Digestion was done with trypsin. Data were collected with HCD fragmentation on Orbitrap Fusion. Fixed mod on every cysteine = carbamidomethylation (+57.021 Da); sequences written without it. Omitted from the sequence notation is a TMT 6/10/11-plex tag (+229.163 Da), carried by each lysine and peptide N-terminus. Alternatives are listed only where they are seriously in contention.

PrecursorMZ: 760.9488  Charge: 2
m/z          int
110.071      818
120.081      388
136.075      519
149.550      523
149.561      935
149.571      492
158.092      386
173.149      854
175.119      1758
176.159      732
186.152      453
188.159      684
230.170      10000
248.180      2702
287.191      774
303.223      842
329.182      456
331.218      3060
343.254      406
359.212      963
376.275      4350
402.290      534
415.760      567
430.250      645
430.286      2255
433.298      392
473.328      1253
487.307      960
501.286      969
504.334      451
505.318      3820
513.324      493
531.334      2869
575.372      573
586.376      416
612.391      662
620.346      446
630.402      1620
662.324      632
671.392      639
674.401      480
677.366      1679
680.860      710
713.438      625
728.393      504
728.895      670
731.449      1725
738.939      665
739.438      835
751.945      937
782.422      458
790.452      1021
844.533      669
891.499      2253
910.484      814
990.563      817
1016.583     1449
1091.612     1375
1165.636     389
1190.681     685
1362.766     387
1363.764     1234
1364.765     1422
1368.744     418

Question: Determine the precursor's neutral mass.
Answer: That works out to 1519.883 Da: (m/z − 1.00728) × 2.

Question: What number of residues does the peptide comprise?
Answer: 10 amino acid residues.

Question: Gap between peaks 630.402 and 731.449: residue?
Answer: The gap equals 101.047 and corresponds to threonine (T), which has a residue mass of 101.048.

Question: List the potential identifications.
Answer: TVTVTLGDEK
ID confidence: 99%

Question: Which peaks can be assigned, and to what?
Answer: y1 at 376.275 | y2 at 505.318 | y3 at 620.346 | y4 at 677.366 | y5 at 790.452 | y6 at 891.499 | y7 at 990.563 | y8 at 1091.612 | y9 at 1190.681 | b1 at 331.218 | b2 at 430.286 | b3 at 531.334 | b4 at 630.402 | b5 at 731.449 | b6 at 844.533 | b8 at 1016.583 | y2-H2O at 487.307 | b3-H2O at 513.324 | b4-H2O at 612.391 | b5-H2O at 713.438 | a1 at 303.223 | a2 at 402.290 | prec-H2O²⁺ at 751.945 | tag ion at 230.170

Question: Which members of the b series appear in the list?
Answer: b1, b2, b3, b4, b5, b6 and b8.

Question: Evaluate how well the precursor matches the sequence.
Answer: The computed m/z is 760.9504; the error is therefore -2.1 ppm.

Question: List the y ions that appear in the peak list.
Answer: y1, y2, y3, y4, y5, y6, y7, y8 and y9.

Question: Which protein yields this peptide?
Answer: Ryanodine receptor 2 (A0A4X1UPM2), residues 1464 to 1473; it is shared, with other genes numbering 13.